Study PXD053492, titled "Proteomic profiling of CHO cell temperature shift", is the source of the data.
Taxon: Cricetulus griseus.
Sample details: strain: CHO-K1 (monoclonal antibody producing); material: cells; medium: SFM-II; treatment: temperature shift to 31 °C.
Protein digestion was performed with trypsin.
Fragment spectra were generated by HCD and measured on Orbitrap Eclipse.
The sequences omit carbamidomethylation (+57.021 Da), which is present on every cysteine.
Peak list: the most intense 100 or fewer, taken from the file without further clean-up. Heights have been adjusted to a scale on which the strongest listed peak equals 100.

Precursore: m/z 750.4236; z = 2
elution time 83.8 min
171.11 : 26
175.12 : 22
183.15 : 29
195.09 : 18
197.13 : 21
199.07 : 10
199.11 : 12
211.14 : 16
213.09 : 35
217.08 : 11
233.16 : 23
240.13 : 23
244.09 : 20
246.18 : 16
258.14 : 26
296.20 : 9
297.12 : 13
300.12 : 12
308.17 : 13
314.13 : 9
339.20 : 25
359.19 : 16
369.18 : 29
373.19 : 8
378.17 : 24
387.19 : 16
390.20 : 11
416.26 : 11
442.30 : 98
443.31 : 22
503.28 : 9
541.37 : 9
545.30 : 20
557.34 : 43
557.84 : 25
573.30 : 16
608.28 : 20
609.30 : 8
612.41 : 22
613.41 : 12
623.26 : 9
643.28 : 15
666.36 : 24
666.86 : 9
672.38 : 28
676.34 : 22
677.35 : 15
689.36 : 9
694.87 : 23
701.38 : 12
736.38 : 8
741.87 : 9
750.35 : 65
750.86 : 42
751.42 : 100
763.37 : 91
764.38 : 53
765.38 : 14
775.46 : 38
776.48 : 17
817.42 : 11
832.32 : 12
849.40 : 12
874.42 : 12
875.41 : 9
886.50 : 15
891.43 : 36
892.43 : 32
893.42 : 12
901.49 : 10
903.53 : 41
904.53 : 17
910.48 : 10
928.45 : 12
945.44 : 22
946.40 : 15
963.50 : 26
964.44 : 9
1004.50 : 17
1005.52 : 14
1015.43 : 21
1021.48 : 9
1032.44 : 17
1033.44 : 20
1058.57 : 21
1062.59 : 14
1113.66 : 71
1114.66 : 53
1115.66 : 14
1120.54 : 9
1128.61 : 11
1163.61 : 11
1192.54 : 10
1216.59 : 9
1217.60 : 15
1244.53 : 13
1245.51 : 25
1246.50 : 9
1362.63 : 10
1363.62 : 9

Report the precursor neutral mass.
Taking the proton mass 1.00728 off the m/z and then multiplying by 2 gives 1498.833 Da.

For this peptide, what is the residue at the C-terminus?
Lysine [K].

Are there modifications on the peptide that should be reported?
No, none.

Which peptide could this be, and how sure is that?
{"LGSEPIQYAVPVVK": "high"}

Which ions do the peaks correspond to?
y4 (442.30), y10 (1113.66), y10 M+1 (1114.66), y10^2 (557.34), y8 (903.53), y7 (775.46), b4-18 (369.18), b3 (258.14), b2 (171.11), int PIQ (339.20), y10^2 M+1 (557.84), b3-18 (240.13), y4 M+1 (443.31), y6 (612.41), y8 M+1 (904.53), a4 (359.19), int PIQYA (573.30), b4 (387.19), y2 (246.18), y8-17 (886.50), y10 M+2 (1115.66), y6 M+1 (613.41), y5 (541.37), int VPV (296.20), int SEP (314.13)

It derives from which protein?
Unconventional myosin-Ic (Myo1c, A0A8C2M4C8), residues 914 to 927.

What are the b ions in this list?
b2, b3 and b4.

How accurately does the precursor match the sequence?
The m/z should be 750.4270 in theory, so the error is -4.6 ppm.

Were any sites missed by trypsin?
No missed cleavages.